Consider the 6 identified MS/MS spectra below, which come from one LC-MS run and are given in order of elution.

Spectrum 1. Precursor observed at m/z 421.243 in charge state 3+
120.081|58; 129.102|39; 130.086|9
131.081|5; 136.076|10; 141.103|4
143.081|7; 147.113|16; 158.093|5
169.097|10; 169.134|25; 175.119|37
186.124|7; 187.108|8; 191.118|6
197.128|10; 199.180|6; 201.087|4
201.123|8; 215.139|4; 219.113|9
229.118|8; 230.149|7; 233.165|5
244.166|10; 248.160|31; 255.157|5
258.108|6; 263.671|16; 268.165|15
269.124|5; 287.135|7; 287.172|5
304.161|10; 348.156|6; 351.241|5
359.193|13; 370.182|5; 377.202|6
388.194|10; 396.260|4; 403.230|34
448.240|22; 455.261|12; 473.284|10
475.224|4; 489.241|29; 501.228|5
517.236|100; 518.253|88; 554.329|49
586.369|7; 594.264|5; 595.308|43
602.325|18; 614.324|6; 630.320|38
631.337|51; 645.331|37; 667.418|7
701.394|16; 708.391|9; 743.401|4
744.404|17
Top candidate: TGKPAVIFAETK
How sure: high
Matched peaks:
* 147.113 = y1
* 248.160 = y2
* 377.202 = y3
* 448.240 = y4
* 595.308 = y5
* 708.391 = y6
* 287.172 = b3
* 455.261 = b5
* 554.329 = b6
* 667.418 = b7
* 129.102 = y1-H2O
* 130.086 = y1-NH3
* 230.149 = y2-H2O
* 359.193 = y3-H2O
* 131.081 = a2
* 268.165 = PAV internal
* 348.156 = FAE internal
* 396.260 = KPAV internal
* 120.081 = imm(F)

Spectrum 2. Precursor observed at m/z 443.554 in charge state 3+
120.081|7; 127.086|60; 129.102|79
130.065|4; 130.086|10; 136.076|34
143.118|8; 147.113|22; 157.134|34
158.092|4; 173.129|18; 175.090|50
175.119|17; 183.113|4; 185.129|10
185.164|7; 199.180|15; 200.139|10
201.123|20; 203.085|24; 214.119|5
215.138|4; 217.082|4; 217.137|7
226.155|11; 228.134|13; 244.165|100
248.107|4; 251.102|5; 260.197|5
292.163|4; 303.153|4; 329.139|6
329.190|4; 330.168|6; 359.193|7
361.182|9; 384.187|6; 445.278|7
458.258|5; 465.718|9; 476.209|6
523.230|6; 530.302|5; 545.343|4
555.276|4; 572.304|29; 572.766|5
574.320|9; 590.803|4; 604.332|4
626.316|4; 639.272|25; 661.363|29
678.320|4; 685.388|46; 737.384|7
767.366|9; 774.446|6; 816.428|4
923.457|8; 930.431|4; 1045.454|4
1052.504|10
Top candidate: ALVDYKYDGER
How sure: high
Matched peaks:
* 175.119 = y1
* 361.182 = y3
* 476.209 = y4
* 639.272 = y5
* 767.366 = y6
* 384.187 = y6^2
* 930.431 = y7
* 465.718 = y7^2
* 1045.454 = y8
* 523.230 = y8^2
* 572.766 = y9^2
* 185.129 = b2
* 158.092 = y1-NH3
* 157.134 = a2
* 136.076 = imm(Y)

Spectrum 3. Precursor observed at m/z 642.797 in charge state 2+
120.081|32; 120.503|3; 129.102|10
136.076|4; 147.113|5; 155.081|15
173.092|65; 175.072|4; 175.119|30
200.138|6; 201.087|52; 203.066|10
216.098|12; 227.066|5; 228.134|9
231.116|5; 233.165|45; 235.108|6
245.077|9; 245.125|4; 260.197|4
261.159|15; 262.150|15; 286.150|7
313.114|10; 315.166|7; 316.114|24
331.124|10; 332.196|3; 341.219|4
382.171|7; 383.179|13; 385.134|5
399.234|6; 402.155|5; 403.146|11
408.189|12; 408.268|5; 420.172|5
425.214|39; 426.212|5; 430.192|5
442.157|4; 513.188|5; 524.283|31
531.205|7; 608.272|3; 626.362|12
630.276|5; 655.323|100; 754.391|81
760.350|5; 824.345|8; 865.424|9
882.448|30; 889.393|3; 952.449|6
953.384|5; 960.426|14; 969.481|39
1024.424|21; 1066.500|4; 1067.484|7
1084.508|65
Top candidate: AEDSQVMVYSR
How sure: high
Matched peaks:
* 175.119 = y1
* 262.150 = y2
* 425.214 = y3
* 524.283 = y4
* 655.323 = y5
* 754.391 = y6
* 882.448 = y7
* 969.481 = y8
* 1084.508 = y9
* 201.087 = b2
* 316.114 = b3
* 403.146 = b4
* 531.205 = b5
* 630.276 = b6
* 245.125 = y2-NH3
* 408.189 = y3-NH3
* 865.424 = y7-NH3
* 952.449 = y8-NH3
* 1066.500 = y9-H2O
* 1067.484 = y9-NH3
* 385.134 = b4-H2O
* 513.188 = b5-H2O
* 173.092 = a2
* 175.072 = DS-CO internal
* 200.138 = QV-CO internal
* 203.066 = DS internal
* 216.098 = SQ internal
* 227.066 = ED-H2O internal
* 228.134 = QV internal
* 231.116 = VM internal
* 245.077 = ED internal
* 313.114 = DSQ-H2O internal
* 315.166 = SQV internal
* 331.124 = DSQ internal
* 430.192 = DSQV internal
* 136.076 = imm(Y)

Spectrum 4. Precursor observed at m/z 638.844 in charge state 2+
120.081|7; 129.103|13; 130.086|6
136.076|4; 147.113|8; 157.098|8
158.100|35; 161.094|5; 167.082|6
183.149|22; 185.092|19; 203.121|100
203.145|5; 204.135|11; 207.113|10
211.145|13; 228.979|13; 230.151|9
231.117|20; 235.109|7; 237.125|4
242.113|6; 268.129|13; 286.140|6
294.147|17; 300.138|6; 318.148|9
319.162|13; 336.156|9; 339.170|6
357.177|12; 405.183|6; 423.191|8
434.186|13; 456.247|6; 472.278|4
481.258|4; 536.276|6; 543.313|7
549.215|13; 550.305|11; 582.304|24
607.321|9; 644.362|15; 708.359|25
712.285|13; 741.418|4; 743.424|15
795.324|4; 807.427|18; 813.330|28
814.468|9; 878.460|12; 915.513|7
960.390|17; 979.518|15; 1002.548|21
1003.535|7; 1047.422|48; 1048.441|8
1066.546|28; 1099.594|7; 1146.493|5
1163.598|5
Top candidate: LPSTAVTALEM(+15.99)K
How sure: high
Matched peaks:
* 147.113 = y1
* 294.147 = y2
* 423.191 = y3
* 536.276 = y4
* 607.321 = y5
* 708.359 = y6
* 807.427 = y7
* 878.460 = y8
* 979.518 = y9
* 1066.546 = y10
* 1163.598 = y11
* 582.304 = y11^2
* 211.145 = b2
* 741.418 = b8
* 129.103 = y1-H2O
* 130.086 = y1-NH3
* 230.151 = y2-CH4SO
* 405.183 = y3-H2O
* 472.278 = y4-CH4SO
* 543.313 = y5-CH4SO
* 644.362 = y6-CH4SO
* 814.468 = y8-CH4SO
* 915.513 = y9-CH4SO
* 481.258 = y9-H2O^2
* 1002.548 = y10-CH4SO
* 1099.594 = y11-CH4SO
* 550.305 = y11-CH4SO^2
* 183.149 = a2
* 268.129 = PST-H2O internal
* 286.140 = PST internal
* 357.177 = PSTA internal
* 456.247 = PSTAV internal

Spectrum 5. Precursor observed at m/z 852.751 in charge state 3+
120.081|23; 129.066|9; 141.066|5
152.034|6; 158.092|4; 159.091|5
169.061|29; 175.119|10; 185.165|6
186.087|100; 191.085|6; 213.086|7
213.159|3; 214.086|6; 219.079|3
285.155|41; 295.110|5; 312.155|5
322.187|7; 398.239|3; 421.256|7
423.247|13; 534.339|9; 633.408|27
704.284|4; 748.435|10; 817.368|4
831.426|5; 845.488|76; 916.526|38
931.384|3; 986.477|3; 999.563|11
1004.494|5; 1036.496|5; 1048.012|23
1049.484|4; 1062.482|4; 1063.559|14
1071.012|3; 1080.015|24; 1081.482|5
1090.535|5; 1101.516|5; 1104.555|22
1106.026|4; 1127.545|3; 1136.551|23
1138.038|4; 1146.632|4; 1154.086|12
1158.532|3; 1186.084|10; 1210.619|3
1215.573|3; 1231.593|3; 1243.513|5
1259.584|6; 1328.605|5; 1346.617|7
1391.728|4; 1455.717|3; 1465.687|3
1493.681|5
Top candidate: GQVISTEREDGSSFM(+15.99)APDVLVFR
How sure: high
Matched peaks:
* 175.119 = y1
* 322.187 = y2
* 421.256 = y3
* 534.339 = y4
* 633.408 = y5
* 748.435 = y6
* 845.488 = y7
* 423.247 = y7^2
* 916.526 = y8
* 1063.559 = y9
* 1210.619 = y10
* 1036.496 = y18^2
* 1080.015 = y19^2
* 1136.551 = y20^2
* 1186.084 = y21^2
* 186.087 = b2
* 285.155 = b3
* 398.239 = b4
* 1259.584 = b12
* 1346.617 = b13
* 1493.681 = b14
* 999.563 = y9-CH4SO
* 1146.632 = y10-CH4SO
* 1004.494 = y18-CH4SO^2
* 1048.012 = y19-CH4SO^2
* 1104.555 = y20-CH4SO^2
* 1127.545 = y20-H2O^2
* 1154.086 = y21-CH4SO^2
* 169.061 = b2-NH3
* 1328.605 = b13-H2O
* 158.092 = a2
* 1231.593 = a12
* 1465.687 = a14
* 185.165 = VI-CO internal
* 191.085 = M(+15.99)A-CO internal
* 213.086 = PD internal
* 213.159 = VI internal
* 219.079 = M(+15.99)A internal
* 295.110 = FM(+15.99) internal
* 312.155 = PDV internal
* 120.081 = imm(F)

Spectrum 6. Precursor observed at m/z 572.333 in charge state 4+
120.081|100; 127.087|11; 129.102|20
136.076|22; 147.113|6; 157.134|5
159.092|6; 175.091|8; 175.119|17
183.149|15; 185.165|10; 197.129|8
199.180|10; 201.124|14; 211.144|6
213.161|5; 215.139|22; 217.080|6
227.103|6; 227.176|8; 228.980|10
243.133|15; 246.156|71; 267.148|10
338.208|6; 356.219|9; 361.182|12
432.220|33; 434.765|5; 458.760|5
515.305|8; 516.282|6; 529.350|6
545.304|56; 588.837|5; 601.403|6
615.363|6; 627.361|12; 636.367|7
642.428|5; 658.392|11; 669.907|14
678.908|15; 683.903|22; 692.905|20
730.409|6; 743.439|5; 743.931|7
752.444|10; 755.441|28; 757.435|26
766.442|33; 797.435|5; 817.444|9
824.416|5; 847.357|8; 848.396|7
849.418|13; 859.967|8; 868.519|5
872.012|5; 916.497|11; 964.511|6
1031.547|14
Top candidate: ELILVAQHRPNLFPILADAR
How sure: high
Matched peaks:
* 175.119 = y1
* 246.156 = y2
* 361.182 = y3
* 432.220 = y4
* 545.304 = y5
* 658.392 = y6
* 755.441 = y7
* 859.967 = y15^2
* 243.133 = b2
* 356.219 = b3
* 636.367 = b11^2
* 692.905 = b12^2
* 766.442 = b13^2
* 338.208 = b3-H2O
* 627.361 = b11-H2O^2
* 683.903 = b12-H2O^2
* 757.435 = b13-H2O^2
* 215.139 = a2
* 183.149 = PI-CO internal
* 185.165 = LV-CO internal
* 199.180 = LI-CO internal
* 211.144 = PI internal
* 213.161 = LV internal
* 227.176 = LI internal
* 120.081 = imm(F)

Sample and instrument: Sample details: organism: Metallosphaera javensis and Candidatus Micrarchaeota ARM-1; material: whole cells; treatment: co-culture with symbiont ARM-1. The peptides come from proteins digested with trypsin. MS/MS on Orbitrap Exploris 480, fragmentation by HCD.